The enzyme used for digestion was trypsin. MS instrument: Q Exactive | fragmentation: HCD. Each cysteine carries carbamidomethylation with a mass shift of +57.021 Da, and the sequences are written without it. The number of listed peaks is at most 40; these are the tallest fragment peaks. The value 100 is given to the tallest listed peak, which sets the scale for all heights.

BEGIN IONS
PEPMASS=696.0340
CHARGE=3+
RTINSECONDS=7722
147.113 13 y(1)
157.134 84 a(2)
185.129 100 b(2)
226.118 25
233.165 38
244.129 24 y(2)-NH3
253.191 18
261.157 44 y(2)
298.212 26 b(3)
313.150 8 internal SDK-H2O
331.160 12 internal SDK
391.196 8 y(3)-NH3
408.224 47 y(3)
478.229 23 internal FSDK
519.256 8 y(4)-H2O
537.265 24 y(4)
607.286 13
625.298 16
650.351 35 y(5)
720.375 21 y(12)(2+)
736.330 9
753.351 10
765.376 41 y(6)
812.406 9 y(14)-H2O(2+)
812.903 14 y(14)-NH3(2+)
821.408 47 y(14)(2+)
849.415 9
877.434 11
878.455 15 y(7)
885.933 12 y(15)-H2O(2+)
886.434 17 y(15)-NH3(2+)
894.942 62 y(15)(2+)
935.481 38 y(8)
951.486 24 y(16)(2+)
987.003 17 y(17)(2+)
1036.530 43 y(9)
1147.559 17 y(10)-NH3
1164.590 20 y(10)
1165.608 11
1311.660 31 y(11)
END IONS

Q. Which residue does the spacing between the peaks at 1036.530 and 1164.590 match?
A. The gap is 128.060, which matches glutamine (Q), residue mass 128.059.

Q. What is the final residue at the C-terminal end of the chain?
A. Lysine, i.e. K.

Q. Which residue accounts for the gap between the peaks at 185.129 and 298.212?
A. Here the gap is 113.083, a match for leucine or isoleucine (L/I) with its residue mass of 113.084.

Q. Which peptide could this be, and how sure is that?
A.
- LAIFSDKFQTGLDLEFNK (confidence 0.99)

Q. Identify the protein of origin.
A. Vitellogenin (NEMVEDRAFT_v1g205229, A7S177), residues 717 to 734.

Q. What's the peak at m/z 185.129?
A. For m/z 185.129, the assignment is b(2): the first 2 residues (LA), charge 1+.

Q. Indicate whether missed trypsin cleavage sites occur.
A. Cleavage was missed after K7, for a total of 1.